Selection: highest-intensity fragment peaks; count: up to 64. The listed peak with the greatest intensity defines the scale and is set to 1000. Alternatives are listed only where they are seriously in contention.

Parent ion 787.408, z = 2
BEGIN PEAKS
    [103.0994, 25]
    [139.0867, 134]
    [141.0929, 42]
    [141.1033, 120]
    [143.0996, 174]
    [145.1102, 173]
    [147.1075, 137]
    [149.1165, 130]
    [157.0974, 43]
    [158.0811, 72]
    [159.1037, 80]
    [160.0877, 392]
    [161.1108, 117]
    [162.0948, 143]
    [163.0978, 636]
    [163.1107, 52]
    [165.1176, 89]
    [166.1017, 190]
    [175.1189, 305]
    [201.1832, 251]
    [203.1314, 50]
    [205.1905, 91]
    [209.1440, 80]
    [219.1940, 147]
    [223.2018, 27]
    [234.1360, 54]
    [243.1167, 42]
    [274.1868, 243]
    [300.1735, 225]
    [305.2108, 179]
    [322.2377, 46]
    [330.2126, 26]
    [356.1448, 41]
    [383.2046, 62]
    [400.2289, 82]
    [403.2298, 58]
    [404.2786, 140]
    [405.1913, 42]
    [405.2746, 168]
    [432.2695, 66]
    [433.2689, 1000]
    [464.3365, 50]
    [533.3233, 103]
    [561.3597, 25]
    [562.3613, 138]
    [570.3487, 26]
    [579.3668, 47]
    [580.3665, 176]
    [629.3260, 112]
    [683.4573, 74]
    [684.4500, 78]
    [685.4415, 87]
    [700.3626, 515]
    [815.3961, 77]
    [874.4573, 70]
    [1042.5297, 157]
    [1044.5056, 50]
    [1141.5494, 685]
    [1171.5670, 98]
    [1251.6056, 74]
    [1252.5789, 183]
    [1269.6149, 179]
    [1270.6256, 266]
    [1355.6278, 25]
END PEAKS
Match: (itraq8)-QPTQDAPEEVR
Posterior probability: 0.99
PTMs: an iTRAQ 8-plex tag on the N-terminus; Formula: C59[13C]7H108N19[15N]O24; Explained intensity: 37%; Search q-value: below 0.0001; Source protein: CWC15 spliceosome associated protein homolog (A0A3Q1EEM3); Location: 59-69; Protein's organism: Acanthochromis polyacanthus; Neutral mass: 1572.801 Da
Peak identities: [(175.1189, "y1"), (274.1868, "y2"), (403.2298, "y3"), (629.3260, "y5"), (700.3626, "y6"), (815.3961, "y7"), (1044.5056, "y9"), (1141.5494, "y10"), (433.2689, "b1"), (874.4573, "b5"), (405.2746, "a1"), (356.1448, "int. PEE"), (305.2108, "whole tag")]

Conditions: Species sampled: Acanthochromis polyacanthus. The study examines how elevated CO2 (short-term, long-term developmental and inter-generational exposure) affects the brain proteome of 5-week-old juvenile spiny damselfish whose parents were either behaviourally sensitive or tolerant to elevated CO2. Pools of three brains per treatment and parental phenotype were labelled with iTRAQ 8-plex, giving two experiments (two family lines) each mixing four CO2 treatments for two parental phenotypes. The sample: material: whole brain; time: juvenile, 5 weeks old; extract: protein, tryptic peptides, SCX fractionated; mixed channels: control and elevated CO2 (short-term, long-term, inter-generational) for sensitive and tolerant parental phenotypes. The peptides come from proteins digested with trypsin. Source instrument: Q Exactive HF.